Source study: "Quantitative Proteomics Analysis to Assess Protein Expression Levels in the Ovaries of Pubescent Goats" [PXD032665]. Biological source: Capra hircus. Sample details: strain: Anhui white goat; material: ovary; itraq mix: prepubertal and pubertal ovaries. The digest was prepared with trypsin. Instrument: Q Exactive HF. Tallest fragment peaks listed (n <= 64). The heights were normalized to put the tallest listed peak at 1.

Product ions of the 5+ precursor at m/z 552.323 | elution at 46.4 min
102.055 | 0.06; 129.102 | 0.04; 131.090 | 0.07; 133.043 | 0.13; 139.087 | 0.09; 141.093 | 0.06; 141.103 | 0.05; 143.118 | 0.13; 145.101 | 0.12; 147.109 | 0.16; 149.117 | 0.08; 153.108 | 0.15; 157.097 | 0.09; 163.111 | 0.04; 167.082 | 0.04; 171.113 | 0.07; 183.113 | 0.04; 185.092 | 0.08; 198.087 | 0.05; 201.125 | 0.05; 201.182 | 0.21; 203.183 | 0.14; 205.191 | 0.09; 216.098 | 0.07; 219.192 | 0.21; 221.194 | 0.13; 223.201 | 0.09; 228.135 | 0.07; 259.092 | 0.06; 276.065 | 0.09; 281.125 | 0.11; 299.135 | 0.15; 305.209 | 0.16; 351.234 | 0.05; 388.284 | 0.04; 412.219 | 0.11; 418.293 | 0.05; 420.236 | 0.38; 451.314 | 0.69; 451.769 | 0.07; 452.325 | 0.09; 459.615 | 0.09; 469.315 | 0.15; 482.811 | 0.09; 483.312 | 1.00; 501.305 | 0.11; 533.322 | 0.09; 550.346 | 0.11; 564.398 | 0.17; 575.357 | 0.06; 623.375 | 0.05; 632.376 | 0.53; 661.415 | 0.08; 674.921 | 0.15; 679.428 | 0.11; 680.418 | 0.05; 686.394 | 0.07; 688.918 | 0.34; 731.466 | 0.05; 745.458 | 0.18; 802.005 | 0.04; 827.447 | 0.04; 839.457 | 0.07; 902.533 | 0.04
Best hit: [iTRAQ8plex]-DLK[iTRAQ8plex]PSNLLLNTTC[Carbamidomethyl]DLK[iTRAQ8plex]
Reliability: 0.50
Runners-up: [iTRAQ8plex]-DLK[iTRAQ8plex]PSNLLINTTC[Carbamidomethyl]DLK[iTRAQ8plex] - 0.50
The I/L forms fit the peaks equally well.
Measured neutral mass: 2756.579 Da
Peak labels (top candidate): b3++ = 483.312; y1 = 451.314; b6++ = 632.376; b1 = 420.236; b7++ = 688.918; b8++ = 745.458; y2 = 564.398; tag ion = 305.209; int. PSN = 299.135; imm(C(cam)) = 133.043; int. PSNL = 412.219; int. PSN-H2O = 281.125; y3 = 679.428; b2 = 533.322; int. PS-CO = 157.097; int. C[Carbamidomethyl]D = 276.065; y3-H2O = 661.415; int. PS = 185.092; y4 = 839.457; int. NL = 228.135; int. NT = 216.098; b5++ = 575.357; b6-H2O++ = 623.375; int. NT-H2O = 198.087; int. PS-H2O = 167.082; b9++ = 802.005